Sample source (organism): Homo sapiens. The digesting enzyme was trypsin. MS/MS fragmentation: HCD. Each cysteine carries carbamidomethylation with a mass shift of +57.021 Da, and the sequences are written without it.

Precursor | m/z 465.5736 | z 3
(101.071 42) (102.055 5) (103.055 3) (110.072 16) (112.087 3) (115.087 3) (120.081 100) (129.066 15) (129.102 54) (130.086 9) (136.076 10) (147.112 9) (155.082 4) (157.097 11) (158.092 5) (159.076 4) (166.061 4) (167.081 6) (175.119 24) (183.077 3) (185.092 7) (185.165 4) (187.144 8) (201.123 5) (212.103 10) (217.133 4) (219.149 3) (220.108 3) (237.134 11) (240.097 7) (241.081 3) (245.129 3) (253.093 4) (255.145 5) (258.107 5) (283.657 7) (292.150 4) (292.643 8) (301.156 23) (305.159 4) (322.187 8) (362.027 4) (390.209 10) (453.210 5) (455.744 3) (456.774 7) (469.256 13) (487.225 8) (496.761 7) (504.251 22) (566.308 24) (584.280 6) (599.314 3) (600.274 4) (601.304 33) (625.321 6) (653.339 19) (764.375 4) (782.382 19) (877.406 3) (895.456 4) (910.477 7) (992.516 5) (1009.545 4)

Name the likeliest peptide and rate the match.
GAQEVKESPFFR [confident]

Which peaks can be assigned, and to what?
y_1 at 175.119, y_2 at 322.187, y_3 at 469.256, y_4 at 566.308, y_4(2+) at 283.657, y_5 at 653.339, y_6 at 782.382, y_7 at 910.477, y_7(2+) at 455.744, y_8 at 1009.545, b_2 at 129.066, y_1-NH3 at 158.092, y_2-NH3 at 305.159, y_6-H2O at 764.375, y_8-NH3 at 992.516, y_8-NH3(2+) at 496.761, b_3-NH3 at 240.097, a_2 at 101.071, int(SP-CO) at 157.097, int(SP-H2O) at 167.081, int(SP) at 185.092, int(PF-CO) at 217.133, int(PF) at 245.129, int(QE) at 258.107, Imm-E at 102.055, Imm-R-NH3 at 112.087, Imm-F at 120.081